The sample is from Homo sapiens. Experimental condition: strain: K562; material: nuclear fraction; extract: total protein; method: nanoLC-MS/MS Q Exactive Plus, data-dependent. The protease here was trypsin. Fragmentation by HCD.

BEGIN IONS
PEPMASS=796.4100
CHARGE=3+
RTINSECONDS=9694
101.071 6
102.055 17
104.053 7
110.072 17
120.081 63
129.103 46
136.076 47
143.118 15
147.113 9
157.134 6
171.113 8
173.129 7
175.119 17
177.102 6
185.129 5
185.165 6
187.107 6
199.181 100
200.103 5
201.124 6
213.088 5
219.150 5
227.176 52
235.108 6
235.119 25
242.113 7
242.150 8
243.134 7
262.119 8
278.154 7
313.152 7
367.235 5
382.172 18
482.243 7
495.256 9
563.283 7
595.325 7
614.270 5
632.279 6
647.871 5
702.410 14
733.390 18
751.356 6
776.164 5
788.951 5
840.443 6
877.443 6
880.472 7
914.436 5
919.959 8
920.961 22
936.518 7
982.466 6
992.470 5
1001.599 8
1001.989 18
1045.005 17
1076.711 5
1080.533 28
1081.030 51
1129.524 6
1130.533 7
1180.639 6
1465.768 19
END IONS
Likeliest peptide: LIASYC(cam)NVGDIEGASKILGFMK with an M+1 precursor
Confidence: 0.90
PTMs: carbamidomethylation on C6; Intensity explained: 62%; From protein: Leucine-rich PPR motif-containing protein, mitochondrial (LRPPRC, P42704); Location: 203-224; Protein's organism: Homo sapiens; Observed mass: 2386.208 Da (M+1 peak)
Fragment assignments:
102.055,Imm-E
104.053,Imm-M
120.081,Imm-F
129.103,y1-H2O+
136.076,Imm-Y
143.118,internal LG-CO
147.113,y1+
157.134,internal IA-CO
171.113,internal LG
185.129,internal IA
199.181,a2+
227.176,b2+
243.134,internal IE
278.154,y2+
367.235,b4-H2O+
482.243,y4+
595.325,y5+
733.390,y14++
919.959,y17++
1045.005,y19++
1080.533,y20++
1081.030,y20++ 13C
1180.639,y11+
1465.768,y14+